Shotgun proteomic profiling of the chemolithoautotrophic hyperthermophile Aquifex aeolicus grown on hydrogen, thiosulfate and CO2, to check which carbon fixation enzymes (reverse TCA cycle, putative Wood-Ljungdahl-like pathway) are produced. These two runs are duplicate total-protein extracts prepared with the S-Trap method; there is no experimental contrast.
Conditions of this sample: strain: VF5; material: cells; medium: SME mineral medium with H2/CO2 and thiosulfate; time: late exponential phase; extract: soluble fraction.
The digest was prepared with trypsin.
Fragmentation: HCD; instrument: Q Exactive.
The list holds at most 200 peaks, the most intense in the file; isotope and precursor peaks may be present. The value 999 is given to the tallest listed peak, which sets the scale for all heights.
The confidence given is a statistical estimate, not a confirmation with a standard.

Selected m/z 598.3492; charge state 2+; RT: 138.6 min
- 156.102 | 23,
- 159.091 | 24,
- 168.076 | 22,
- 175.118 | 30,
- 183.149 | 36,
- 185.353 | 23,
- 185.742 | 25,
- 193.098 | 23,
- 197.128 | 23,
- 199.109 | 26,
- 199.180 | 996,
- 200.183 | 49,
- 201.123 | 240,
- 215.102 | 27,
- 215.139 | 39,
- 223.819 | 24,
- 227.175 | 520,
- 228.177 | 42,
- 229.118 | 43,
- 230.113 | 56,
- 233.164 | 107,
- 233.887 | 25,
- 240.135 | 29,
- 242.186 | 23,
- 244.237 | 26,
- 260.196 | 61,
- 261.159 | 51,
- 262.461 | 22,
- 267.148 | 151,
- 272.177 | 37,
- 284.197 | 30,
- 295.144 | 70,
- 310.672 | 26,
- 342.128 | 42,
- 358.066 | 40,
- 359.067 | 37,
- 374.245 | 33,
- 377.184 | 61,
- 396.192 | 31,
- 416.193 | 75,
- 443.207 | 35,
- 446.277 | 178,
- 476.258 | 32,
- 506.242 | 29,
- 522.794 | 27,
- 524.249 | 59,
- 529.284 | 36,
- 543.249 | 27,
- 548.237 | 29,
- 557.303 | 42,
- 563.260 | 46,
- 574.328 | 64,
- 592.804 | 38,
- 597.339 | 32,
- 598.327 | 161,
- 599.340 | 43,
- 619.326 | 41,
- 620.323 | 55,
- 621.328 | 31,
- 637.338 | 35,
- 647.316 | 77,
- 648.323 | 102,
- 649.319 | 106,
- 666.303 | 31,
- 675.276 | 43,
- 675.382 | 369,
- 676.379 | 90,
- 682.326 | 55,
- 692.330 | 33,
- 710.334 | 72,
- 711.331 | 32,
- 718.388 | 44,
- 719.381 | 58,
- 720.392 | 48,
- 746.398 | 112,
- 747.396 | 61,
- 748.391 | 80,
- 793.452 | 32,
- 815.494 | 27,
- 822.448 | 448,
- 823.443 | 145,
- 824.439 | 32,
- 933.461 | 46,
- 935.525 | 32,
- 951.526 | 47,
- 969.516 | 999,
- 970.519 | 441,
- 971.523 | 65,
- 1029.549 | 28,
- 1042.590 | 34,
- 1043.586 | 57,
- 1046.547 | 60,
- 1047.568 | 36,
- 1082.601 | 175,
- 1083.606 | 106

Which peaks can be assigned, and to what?
W immonium = 159.091, a2 = 199.180, a2 13C = 200.183, b2 = 227.175, b2 13C = 228.177, int. TQ = 230.113, int. LF-CO = 233.164, y2-H2O = 242.186, y2 = 260.196, int. LF = 261.159, int. FF-CO = 267.148, int. FF = 295.144, b3 = 374.245, int. FTQ = 377.184, int. FFT = 396.192, int. TQW = 416.193, y3 = 446.277, y7-H2O^2 = 476.258, int. FFTQ = 524.249, y4-NH3 = 557.303, int. FTQW = 563.260, y4 = 574.328, y5 = 675.382, y6 = 822.448, y6 13C = 823.443, y6 13C2 = 824.439, y7 = 969.516, y7 13C = 970.519, y7 13C2 = 971.523, y8 = 1082.601, y8 13C = 1083.606

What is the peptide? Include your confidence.
ILFFTQWLK
Confidence: near certain

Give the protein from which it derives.
CRISPR type III-B/RAMP module-associated protein Cmr5 (aq_384, O66705), residues 113 to 121.

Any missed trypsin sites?
None present.

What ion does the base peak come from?
Ion y7 is the peak at m/z 969.516: the last 7 residues (FFTQWLK), charge 1+.